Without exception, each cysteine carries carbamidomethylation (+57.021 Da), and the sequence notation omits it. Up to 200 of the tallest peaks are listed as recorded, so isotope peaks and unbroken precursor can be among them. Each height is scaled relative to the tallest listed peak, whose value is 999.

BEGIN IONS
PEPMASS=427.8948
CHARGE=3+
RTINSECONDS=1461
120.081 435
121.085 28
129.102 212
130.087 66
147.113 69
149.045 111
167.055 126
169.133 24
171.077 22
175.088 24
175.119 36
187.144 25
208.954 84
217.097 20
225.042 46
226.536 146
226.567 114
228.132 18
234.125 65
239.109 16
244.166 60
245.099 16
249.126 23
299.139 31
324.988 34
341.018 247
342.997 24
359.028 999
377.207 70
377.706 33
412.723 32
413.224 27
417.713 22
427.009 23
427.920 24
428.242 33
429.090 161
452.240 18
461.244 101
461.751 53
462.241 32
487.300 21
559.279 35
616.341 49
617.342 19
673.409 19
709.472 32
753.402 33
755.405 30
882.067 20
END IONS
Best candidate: NFVPAHEQIAR (firm, 99%)
PTMs: none; Calculated monoisotopic mass: 1280.6626 Da
Assignments: 120.081 is immonium F, 121.085 is immonium F isotope, 175.119 is y1, 234.125 is a2, 377.207 is y6 2+, 377.706 is y6 2+ isotope, 412.723 is y7 2+, 413.224 is y7 2+ isotope, 452.240 is y8-H2O 2+, 461.244 is y8 2+, 487.300 is y4, 616.341 is y5, 617.342 is y5 isotope, 753.402 is y6

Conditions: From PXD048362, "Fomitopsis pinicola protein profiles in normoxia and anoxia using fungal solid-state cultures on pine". Sample: Fomitopsis pinicola. Digestion of the proteins employed trypsin. Measured on Orbitrap Exploris 480.